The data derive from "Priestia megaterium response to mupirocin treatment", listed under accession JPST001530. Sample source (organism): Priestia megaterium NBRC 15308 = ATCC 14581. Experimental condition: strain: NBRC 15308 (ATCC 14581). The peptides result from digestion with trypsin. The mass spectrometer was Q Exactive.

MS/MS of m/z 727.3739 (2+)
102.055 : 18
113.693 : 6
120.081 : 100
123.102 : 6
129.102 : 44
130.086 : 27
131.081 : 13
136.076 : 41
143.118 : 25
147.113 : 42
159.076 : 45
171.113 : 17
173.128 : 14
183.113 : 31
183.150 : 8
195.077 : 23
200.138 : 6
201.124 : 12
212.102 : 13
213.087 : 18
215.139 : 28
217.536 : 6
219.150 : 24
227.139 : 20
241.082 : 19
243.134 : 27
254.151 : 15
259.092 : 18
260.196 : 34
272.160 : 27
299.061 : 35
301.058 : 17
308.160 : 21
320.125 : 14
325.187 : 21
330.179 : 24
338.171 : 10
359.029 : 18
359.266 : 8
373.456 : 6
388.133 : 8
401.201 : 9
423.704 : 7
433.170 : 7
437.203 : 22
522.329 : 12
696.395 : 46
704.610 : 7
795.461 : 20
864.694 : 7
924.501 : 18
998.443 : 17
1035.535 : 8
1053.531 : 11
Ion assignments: 147.113: y1 +K, 260.196: y2 +L, 359.266: y3 +V, 522.329: y4 +Y, 696.395: y6 +SS, 795.461: y7 +V, 924.501: y8 +E, 159.076: b2 +TG, 272.160: b3 +L, 401.201: b4 +E, 129.102: y1-H2O, 130.086: y1-NH3, 1035.535: y9-H2O, 254.151: b3-H2O, 131.081: a2, 388.133: int(EEE), 437.203: int(VSSY), 102.055: immonium E, 136.076: immonium Y
Sequence: TGLEEEVSSYVLK 99%
PTMs: none
Molecular formula: C64H104N14O24
Monoisotopic mass: 1452.7348 Da
Precursor mass error: -1.1 ppm
Share of listed intensity explained: 42%
Cleavages seen: 10 of 12
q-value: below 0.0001
Taxon: Priestia megaterium
Neutral mass: 1452.733 Da